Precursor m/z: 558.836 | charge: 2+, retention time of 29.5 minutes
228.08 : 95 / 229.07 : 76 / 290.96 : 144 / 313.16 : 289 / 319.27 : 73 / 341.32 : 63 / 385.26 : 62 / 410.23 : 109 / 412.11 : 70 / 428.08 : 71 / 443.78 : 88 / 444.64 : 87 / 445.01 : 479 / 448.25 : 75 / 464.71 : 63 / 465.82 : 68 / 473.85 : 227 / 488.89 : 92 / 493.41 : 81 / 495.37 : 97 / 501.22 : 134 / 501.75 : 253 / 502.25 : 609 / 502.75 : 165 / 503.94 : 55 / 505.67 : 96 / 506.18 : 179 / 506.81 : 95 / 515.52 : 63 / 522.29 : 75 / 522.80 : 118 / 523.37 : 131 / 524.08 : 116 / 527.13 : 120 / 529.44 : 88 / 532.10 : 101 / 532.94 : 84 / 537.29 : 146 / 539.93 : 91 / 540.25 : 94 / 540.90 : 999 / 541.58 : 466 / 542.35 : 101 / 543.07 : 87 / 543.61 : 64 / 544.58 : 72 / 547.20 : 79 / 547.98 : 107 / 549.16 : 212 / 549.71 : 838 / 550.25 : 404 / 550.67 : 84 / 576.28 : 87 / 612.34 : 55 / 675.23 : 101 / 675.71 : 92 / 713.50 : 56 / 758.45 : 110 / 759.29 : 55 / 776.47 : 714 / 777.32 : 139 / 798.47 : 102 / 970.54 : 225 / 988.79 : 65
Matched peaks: 319.27 is y3 +TAK, 448.25 is y4 +E, 576.28 is y5 +K, 675.23 is y6 +V, 776.47 is y7 +T, 473.85 is y9++ +GI, 502.25 is y10++ +G, 228.08 is b3 +LGG, 341.32 is b4 +I, 541.58 is b6 +TV, 798.47 is b8 +KE, 970.54 is b10 +TA, 758.45 is y7-H2O, 523.37 is b6-H2O, 313.16 is a4, 549.71 is precursor-H2O++, 759.29 is y7-H2O iso1, 777.32 is y7 iso1
Peptide matches:
  LGGITVKETAK - secure
Elemental formula: C49H89N13O16
Intensity explained: 42%
Backbone bonds with an ion: 9 of 10
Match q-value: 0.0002
Measured neutral mass: 1115.657 Da
Stretches of unproven order: T9-A10

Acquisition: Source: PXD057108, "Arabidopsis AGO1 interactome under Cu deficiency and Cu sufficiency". The sample originates from Arabidopsis thaliana. Recorded for this sample: strain: Col-0; material: seedlings; time: 12 days growth; extract: Strep-Tactin affinity purification of TST-AGO1 complexes. The digestion used trypsin. Precursors were fragmented using CID; instrument: Orbitrap Fusion. Fragments were measured at unit resolution, so match them within 0.5 m/z.